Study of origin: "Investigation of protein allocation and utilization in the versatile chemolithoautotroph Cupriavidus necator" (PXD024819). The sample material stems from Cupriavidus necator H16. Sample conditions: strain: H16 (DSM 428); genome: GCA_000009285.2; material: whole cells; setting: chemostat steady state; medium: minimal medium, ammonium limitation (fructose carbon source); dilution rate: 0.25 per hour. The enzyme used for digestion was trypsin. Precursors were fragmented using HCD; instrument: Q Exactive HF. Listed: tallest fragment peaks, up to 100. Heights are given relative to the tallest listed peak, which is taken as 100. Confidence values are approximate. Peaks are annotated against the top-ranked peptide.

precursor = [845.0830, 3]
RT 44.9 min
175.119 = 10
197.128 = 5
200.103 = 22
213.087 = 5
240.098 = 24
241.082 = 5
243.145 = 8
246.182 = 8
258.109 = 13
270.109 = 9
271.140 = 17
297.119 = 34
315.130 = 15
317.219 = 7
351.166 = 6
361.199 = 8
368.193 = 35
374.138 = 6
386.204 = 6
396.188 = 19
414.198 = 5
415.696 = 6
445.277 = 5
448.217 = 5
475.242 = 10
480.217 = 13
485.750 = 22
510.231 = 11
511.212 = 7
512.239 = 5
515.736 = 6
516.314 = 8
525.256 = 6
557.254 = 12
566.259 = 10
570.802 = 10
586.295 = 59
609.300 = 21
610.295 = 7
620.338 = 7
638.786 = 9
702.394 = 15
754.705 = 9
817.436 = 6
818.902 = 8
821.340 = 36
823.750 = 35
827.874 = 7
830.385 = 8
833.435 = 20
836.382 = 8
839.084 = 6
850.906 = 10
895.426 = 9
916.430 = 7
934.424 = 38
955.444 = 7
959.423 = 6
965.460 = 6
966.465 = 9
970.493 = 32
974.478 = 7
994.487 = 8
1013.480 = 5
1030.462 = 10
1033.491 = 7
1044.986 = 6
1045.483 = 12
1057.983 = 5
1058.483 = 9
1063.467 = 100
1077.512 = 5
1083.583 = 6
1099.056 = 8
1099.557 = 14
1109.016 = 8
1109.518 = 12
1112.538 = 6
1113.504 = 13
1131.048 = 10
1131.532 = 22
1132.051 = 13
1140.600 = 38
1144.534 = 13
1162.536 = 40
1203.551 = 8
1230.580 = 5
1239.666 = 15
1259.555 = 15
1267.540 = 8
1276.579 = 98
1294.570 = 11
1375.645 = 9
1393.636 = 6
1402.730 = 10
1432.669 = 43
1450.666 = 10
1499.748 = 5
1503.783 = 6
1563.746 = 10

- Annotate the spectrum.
  y2 +VK at 246.182 | y3 +A at 317.219 | y4 +Q at 445.277 | y5 +A at 516.314 | y6 +W at 702.394 | y7 +M at 833.435 | y8 +H at 970.493 | y8^2+ at 485.750 | y9 +I at 1083.583 | y10 +G at 1140.600 | y10^2+ at 570.802 | y11 +V at 1239.666 | y11^2+ at 620.338 | y12 +Y at 1402.730 | y13 +T at 1503.783 | y17^2+ at 974.478 | b5 at 586.295 | b7 +PM[Oxidation] at 830.385 | b7^2+ at 415.696 | b8 +E at 959.423 | b8^2+ at 480.217 | b9 +A at 1030.462 | b9^2+ at 515.736 | b10^2+ +T at 566.259 | b11 +Y at 1294.570 | b12 +V at 1393.636 | b13 +G at 1450.666 | b14 +I at 1563.746 | b15^2+ +H at 850.906 | b16^2+ +M at 916.430 | b18^2+ +WA at 1044.986 | b19^2+ +Q at 1109.016 | b20^2+ +A at 1144.534 | b8-CH4SO at 895.426 | b9-CH4SO at 966.465 | b10-H2O at 1113.504 | b10-H2O^2+ at 557.254 | b11-CH4SO at 1230.580 | b11-H2O^2+ at 638.786 | b14-CH4SO at 1499.748 | prec-CH4SO^3+ at 823.750 | prec-H2O^3+ at 839.084 | internal AQ at 200.103 | internal DP at 213.087 | internal AQA at 271.140 | internal PM[Oxidation]E at 374.138 | b18^2+ iso1 at 1045.483 | b19^2+ iso1 at 1109.518

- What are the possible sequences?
  RVTNDPM[Oxidation]EATYVGIHMWAQAVK, probability 0.99

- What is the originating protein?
  Urea ABC transporter substrate-binding protein (BJN34_05700, A0A1U9UKT3), residues 317 to 338; the same sequence is also encoded elsewhere (other genes: 1).

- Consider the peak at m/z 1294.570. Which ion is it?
  m/z 1294.570 represents b11, namely the first 11 residues (RVTNDPMEATY), charge 1+.